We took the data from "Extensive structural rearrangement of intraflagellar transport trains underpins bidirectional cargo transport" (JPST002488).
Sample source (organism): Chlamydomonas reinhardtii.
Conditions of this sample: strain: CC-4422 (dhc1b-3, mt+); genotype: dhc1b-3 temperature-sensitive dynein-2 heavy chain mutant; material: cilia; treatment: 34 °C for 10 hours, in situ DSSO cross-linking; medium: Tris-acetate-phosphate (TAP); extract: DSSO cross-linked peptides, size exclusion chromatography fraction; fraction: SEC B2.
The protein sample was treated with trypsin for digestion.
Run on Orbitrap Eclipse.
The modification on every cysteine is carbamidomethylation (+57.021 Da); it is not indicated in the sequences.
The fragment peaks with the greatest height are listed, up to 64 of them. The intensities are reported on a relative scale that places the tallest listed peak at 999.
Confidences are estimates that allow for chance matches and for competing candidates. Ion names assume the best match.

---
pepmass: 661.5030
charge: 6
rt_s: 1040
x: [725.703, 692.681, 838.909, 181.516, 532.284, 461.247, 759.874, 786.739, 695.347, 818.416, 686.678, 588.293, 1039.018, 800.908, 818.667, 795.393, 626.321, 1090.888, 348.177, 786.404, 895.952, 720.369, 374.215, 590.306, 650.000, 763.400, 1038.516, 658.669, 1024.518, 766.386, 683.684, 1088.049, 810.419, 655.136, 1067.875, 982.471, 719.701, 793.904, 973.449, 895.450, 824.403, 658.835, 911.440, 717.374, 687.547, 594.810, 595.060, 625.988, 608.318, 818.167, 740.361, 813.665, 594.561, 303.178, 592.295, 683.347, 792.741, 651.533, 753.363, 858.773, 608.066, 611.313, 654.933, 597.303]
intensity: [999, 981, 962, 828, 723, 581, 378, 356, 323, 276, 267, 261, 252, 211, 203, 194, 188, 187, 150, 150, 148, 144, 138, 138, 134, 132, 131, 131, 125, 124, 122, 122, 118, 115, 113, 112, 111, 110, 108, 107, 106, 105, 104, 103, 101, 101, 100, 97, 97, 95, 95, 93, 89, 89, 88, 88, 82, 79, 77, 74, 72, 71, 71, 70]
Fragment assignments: y2 at 303.178, y6 2+ at 348.177, y3 at 374.215, y4 at 461.247, y5 at 532.284, b19 3+ at 588.293, b12 2+ at 592.295, y16 3+ at 597.303, b20 3+ at 625.988, b20 3+ 13C at 626.321, precursor-NH3 6+ at 658.669, precursor-NH3 6+ 13C at 658.835, b22 3+ at 692.681, y6 at 695.347, b23 3+ at 725.703, y13 2+ at 759.874, b24 3+ at 763.400, y7 at 766.386, y14 2+ at 795.393, y15 2+ at 838.909, b27 3+ at 858.773, y16 2+ at 895.450, y16 2+ 13C at 895.952, b10 at 973.449, b22 2+ at 1038.516, b22 2+ 13C at 1039.018, b23 2+ at 1088.049
Top candidate: EAVAAHGEAHPLVGSAHGAIAEVLSAQNRPEQAYASAQR
Confidence: 0.90
Chemical formula: C169H267N55O56
Theoretical neutral mass: 3962.9736 Da
Mass error: +0.2 ppm
Share of listed intensity explained: 58%
Bond coverage: 16 of 38
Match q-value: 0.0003
Source protein: Uncharacterized protein (CHLRE_04g223550v5, A0A2K3DUF3)
Location: 1535-1573
Taxon: Chlamydomonas reinhardtii
Observed mass: 3962.974 Da